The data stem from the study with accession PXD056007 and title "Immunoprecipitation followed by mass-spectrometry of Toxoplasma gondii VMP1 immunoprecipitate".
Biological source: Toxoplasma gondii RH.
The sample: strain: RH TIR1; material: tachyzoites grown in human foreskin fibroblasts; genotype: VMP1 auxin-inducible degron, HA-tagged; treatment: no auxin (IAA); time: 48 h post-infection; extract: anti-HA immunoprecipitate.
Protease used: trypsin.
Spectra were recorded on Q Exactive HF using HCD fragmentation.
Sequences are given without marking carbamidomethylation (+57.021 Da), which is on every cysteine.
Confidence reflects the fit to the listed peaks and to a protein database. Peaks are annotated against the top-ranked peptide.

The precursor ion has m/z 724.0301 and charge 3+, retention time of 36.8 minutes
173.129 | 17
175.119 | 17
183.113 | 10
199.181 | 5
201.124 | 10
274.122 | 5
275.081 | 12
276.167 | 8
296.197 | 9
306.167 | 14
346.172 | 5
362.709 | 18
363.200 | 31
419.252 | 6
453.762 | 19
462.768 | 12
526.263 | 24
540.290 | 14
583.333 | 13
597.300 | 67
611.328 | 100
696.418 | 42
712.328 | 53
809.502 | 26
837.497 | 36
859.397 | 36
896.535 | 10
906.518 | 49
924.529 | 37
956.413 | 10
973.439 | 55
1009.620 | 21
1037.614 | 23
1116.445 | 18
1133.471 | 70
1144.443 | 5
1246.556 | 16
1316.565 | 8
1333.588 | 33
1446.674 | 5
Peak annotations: 175.119 [y1], 276.167 [y2], 363.200 [y3], 526.263 [y4], 597.300 [y5], 712.328 [y6], 859.397 [y7], 973.439 [y8], 1133.471 [y9], 1246.556 [y10], 1333.588 [y11], 1446.674 [y12], 540.290 [b6], 611.328 [b7], 306.167 [b7^2], 362.709 [b8^2], 837.497 [b9], 419.252 [b9^2], 924.529 [b10], 462.768 [b10^2], 1037.614 [b11], 346.172 [y3-NH3], 956.413 [y8-NH3], 1116.445 [y9-NH3], 1316.565 [y11-NH3], 906.518 [b10-H2O], 453.762 [b10-H2O^2], 583.333 [a7], 809.502 [a9], 896.535 [a10], 1009.620 [a11], 173.129 [internal IS-CO], 183.113 [internal IS-H2O], 201.124 [internal IS], 274.122 [internal LC], 275.081 [internal CN]
ID: RPGSAAAIISLCNFDAYSTR (confident)
Modifications: only the fixed ones
Chemical formula: C93H148N28O30S
Precursor error: +2.2 ppm
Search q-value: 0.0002
Protein: Microtubule associated protein SPM2 (BN1205_033800, A0A125YHY8)
Species: Toxoplasma gondii
Order not shown by the fragments: R1-A6